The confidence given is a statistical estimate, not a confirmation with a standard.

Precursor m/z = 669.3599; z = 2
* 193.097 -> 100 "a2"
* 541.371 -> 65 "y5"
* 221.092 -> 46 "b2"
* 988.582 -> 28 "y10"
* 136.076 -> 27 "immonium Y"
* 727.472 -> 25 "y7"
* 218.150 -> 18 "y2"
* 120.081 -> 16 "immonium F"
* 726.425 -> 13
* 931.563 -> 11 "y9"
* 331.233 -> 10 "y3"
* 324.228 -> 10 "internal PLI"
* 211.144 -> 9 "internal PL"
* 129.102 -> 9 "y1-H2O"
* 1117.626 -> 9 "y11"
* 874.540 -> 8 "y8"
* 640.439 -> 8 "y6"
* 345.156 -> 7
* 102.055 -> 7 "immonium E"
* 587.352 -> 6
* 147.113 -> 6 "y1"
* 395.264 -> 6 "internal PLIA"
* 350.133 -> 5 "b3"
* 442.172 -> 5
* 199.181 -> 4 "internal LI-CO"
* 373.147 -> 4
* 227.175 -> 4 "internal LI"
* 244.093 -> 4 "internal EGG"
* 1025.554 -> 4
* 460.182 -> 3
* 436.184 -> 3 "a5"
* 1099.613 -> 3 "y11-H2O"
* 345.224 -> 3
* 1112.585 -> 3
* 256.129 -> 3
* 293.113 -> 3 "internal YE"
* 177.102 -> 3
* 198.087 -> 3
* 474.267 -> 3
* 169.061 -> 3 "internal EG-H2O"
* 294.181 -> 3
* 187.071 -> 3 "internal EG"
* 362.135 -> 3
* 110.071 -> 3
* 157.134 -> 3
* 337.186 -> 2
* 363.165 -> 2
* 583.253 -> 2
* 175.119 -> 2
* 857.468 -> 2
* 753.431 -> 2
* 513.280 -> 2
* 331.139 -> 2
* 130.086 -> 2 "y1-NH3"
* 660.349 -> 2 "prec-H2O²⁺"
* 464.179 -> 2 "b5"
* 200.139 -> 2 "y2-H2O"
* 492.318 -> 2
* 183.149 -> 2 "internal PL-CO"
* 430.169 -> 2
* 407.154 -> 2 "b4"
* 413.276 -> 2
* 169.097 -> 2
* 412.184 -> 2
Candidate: GYEGGFSVPLIAK (0.99)
Mods: none | Molecular formula: C63H96N14O18 | Monoisotopic mass: 1336.7027 Da | Precursor error: +1.9 ppm | Cleavages seen: 10 of 12 | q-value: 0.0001 | Protein: 3-hydroxyisobutyrate dehydrogenase (PSYICH_LOCUS6988, A0A9P0GDR8) | Protein's organism: Psylliodes chrysocephalus | Measured neutral mass: 1336.705 Da | Residues whose order the peaks leave open: G1-Y2, P9-L10

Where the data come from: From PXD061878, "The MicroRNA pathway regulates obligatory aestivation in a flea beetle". This one is from Psylliodes chrysocephalus. Sample details: material: whole body, adult females (pool of 4). Digestion enzyme: trypsin. Recorded with HCD fragmentation (instrument: Q Exactive).